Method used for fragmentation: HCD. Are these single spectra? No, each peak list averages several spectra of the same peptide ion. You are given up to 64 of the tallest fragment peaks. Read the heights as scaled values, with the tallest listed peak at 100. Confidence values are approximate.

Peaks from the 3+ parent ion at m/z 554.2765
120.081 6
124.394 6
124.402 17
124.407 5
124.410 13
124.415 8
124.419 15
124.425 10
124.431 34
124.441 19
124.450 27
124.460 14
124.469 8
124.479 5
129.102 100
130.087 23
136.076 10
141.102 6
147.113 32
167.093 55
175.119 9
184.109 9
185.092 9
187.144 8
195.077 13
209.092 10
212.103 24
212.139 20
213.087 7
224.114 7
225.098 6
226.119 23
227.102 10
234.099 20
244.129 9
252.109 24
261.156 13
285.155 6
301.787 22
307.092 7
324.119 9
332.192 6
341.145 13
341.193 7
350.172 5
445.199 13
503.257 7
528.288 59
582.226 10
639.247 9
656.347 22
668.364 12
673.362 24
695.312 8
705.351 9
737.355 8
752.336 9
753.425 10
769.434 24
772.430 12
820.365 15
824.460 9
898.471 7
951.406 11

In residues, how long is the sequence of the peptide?
It has 17 residues.

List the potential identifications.
1) GGHSGGEIH(cam)VGLGNANK, probability 0.90
2) GGHSGGE(cam)IHVGLGNANK, probability 0.10
Same sequence; the site is what is uncertain.

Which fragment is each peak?
147.11 (y1+) | 261.16 (y2+) | 332.19 (y3+) | 503.26 (y5+) | 673.36 (y7+) | 772.43 (y8+) | 252.11 (b3+) | 582.23 (b7+) | 695.31 (b8+) | 445.20 (b9++) | 129.10 (y1-H2O+) | 130.09 (y1-NH3+) | 244.13 (y2-NH3+) | 234.10 (b3-H2O+) | 224.11 (a3+) | 285.16 (int LGN)

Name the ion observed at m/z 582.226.
That peak, m/z 582.226, is b7+: the first 7 residues (GGHSGGE), charge 1+.

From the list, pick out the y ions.
y1, y2, y3, y5, y7 and y8.